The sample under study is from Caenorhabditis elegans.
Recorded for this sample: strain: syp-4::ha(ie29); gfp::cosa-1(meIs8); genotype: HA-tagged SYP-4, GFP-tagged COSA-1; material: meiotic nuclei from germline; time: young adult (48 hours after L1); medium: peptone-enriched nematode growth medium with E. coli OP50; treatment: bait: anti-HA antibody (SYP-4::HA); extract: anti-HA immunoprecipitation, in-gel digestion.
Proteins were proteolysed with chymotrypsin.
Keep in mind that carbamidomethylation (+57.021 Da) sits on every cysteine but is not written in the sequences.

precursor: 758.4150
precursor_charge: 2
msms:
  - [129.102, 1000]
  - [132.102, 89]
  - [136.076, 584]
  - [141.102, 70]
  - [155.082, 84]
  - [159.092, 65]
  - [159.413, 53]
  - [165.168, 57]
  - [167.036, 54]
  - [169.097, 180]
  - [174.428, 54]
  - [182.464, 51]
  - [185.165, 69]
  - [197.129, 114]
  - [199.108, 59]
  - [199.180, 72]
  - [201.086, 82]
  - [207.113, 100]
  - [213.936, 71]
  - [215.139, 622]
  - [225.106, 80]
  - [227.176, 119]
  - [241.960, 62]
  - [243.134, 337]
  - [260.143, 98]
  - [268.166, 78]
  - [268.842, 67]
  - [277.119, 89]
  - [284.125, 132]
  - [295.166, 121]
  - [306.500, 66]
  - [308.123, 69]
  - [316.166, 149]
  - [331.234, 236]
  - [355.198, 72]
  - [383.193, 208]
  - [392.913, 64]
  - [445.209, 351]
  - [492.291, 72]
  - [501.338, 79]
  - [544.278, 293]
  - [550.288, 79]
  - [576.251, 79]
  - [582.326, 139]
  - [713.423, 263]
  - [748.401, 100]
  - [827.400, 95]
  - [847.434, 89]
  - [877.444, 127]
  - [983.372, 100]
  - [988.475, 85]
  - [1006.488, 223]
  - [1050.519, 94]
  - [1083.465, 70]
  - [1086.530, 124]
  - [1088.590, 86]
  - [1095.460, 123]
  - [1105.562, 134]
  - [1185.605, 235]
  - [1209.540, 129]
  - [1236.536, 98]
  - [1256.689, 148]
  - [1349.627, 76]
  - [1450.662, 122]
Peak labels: 132.102 y1, 331.234 y3, 501.338 y5, 713.423 y7, 1088.590 y10, 1256.689 y12, 260.143 b2, 1086.530 b10, 1185.605 b11
Call: KMPAFEVPDAVKAL 90%
Calculated mass: 1514.8167 Da
Precursor mass error: -0.8 ppm
Bond coverage: 7 of 13
Protein: Large ribosomal subunit protein mL37 (mrpl-37, O18199)
Protein positions: 31-44
Precursor neutral mass: 1514.815 Da
Peptide ends: one end was not made by the enzyme